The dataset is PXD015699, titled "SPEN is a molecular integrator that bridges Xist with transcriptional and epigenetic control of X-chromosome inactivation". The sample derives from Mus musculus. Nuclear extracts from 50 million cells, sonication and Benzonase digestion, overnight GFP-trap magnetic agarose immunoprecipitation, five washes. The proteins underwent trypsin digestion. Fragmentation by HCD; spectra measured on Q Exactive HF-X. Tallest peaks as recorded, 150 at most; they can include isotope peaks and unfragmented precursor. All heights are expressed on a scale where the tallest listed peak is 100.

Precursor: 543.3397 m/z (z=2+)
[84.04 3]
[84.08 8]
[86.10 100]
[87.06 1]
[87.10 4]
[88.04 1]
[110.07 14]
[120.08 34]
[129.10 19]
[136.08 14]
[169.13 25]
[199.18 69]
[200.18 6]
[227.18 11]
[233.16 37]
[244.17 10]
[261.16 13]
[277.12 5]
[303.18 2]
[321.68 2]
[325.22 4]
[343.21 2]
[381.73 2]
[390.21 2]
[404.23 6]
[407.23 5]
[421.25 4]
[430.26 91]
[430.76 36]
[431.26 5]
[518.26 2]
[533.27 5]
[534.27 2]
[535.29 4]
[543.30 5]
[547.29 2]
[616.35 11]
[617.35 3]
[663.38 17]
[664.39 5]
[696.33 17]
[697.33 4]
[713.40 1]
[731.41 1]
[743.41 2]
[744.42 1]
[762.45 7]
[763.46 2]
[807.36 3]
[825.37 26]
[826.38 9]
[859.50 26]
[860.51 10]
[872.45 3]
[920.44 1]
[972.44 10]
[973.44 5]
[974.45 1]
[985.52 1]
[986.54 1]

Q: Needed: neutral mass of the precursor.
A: Multiplying (m/z − 1.00728) by 2 gives a neutral mass of 1084.665 Da.

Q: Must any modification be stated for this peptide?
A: No, none.

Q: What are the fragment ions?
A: 244.17 y2 +PK; 407.23 y3 +Y; 535.29 y4 +Q; 663.38 y5 +K; 762.45 y6 +V; 381.73 y6(2+); 859.50 y7 +P; 430.26 y7(2+); 227.18 b2 +LI; 129.10 y1-H2O; 390.21 y3-NH3; 518.26 y4-NH3; 199.18 a2; 325.22 int. PVK; 616.35 int. PVKQY; 713.40 int. PVKQYP; 84.04 immonium Q-NH3; 84.08 immonium K-NH3; 86.10 immonium L/I; 136.08 immonium Y; 87.10 immonium L/I iso1; 200.18 a2 iso1; 430.76 y7(2+) iso1; 431.26 y7(2+) iso2; 617.35 int. PVKQY iso1; 664.39 y5 iso1; 763.46 y6 iso1; 860.51 y7 iso1

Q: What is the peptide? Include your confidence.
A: LIPVKQYPK
Probability: 99%

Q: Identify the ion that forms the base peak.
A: That peak, m/z 86.10, is immonium L/I: the immonium ion of leucine or isoleucine.

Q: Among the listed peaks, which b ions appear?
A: b2.

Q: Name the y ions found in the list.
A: y2, y3, y4, y5, y6 and y7.

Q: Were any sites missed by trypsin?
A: 1 (after K5).